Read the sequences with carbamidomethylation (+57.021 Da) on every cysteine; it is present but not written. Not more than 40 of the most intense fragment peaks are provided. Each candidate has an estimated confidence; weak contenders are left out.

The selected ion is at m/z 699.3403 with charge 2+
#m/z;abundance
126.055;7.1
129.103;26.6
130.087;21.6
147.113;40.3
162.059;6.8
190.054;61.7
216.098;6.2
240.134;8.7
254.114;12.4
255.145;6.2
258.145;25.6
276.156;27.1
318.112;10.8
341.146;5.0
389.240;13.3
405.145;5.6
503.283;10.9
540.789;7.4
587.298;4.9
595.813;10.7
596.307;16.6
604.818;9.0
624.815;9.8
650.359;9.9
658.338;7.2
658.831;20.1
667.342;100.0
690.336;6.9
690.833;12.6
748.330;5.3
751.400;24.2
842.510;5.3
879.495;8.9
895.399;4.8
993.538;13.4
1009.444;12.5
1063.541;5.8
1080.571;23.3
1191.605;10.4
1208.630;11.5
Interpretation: (ac)-M(ox)QSNKTFNLEK
Reliability: secure
Formula: C59H96N16O21S
Calculated monoisotopic mass: 1396.6657 Da
Mass error: +0.3 ppm
Intensity explained: 88%
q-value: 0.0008
Protein: Non-POU domain-containing octamer-binding protein (NONO, Q15233)
Protein's organism: Homo sapiens
Stretches of unproven order: none
Assignments:
129.103: y1-H2O
130.087: y1-NH3
147.113: y1
162.059: a1
190.054: b1
216.098: int. QS
254.114: b2-CH4SO
258.145: y2-H2O
276.156: y2
318.112: b2
341.146: b3-CH4SO
389.240: y3
405.145: b3
503.283: y4
540.789: y9++
595.813: y10-H2O++
596.307: y10-NH3++
604.818: y10++
667.342: prec-CH4SO++
690.336: prec-H2O++
690.833: prec-NH3++
748.330: b6
751.400: y6
879.495: y7
895.399: b7
993.538: y8
1009.444: b8
1063.541: y9-NH3
1080.571: y9
1191.605: y10-NH3
1208.630: y10

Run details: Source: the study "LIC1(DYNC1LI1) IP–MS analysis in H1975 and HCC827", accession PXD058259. The sample was obtained from Homo sapiens. Sample conditions: strain: NCI-H1975; material: cell lysate immunoprecipitate; extract: anti-V5 immunoprecipitation, in-gel digest. For digestion, trypsin was used. How were the ions fragmented? By HCD.